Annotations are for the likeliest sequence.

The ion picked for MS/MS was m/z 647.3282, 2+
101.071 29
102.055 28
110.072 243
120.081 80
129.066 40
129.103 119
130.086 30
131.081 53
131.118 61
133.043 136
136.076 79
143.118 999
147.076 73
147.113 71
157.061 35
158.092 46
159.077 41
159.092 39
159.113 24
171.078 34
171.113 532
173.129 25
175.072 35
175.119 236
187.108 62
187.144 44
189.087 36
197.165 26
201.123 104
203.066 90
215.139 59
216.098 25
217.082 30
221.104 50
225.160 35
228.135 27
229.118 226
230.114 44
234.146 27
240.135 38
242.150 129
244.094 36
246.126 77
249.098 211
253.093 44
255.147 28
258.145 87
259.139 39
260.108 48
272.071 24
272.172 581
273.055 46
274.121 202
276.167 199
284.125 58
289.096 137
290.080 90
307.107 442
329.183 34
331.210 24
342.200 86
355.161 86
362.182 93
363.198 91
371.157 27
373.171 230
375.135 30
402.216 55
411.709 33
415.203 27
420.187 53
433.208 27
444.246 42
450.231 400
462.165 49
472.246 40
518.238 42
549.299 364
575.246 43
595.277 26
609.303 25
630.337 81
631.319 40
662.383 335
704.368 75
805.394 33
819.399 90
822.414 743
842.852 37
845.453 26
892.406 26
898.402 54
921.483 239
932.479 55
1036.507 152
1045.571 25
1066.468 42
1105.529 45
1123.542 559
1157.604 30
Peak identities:
175.119  y1
276.167  y2
363.198  y3
450.231  y4
549.299  y5
662.383  y6
822.414  y7
411.709  y7++
921.483  y8
1036.507  y9
1123.542  y10
171.113  b2
258.145  b3
373.171  b4
158.092  y1-NH3
259.139  y2-NH3
433.208  y4-NH3
805.394  y7-NH3
1105.529  y10-H2O
240.135  b3-H2O
355.161  b4-H2O
143.118  a2
147.076  int SS-CO
157.061  int SS-H2O
159.113  int VS-CO
171.078  int ST-H2O
175.072  int SS
187.108  int VS
189.087  int ST
203.066  int SD
246.126  int C(cam)L-CO
260.108  int VC(cam)
274.121  int C(cam)L
375.135  int DVC(cam)
462.165  int SDVC(cam)
133.043  C(cam) immonium
ID: AVSDVC(cam)LVSSTR
Confidence: high, 99%
Other possibilities: -
Formula: C52H92N16O20S
Calculated monoisotopic mass: 1292.6395 Da
Precursor mass error: +1.9 ppm
Bond coverage: 10 of 11
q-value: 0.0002
Protein: Alpha,alpha-trehalose-phosphate synthase [UDP-forming] 56 kDa subunit (TPS1, Q00764)
Residues: 380-391

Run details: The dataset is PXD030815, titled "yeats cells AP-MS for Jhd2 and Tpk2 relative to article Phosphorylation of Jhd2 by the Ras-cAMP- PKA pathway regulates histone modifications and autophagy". The sample derives from Saccharomyces cerevisiae. Sample conditions: material: affinity-purified protein complexes from cell lysate; medium: YPD rich medium; time: grown to OD600 1.0; extract: anti-FLAG or IgG bead affinity purification, on-bead trypsin digest. Digestion of the proteins employed trypsin. Fragmentation by HCD; spectra measured on Q Exactive HF.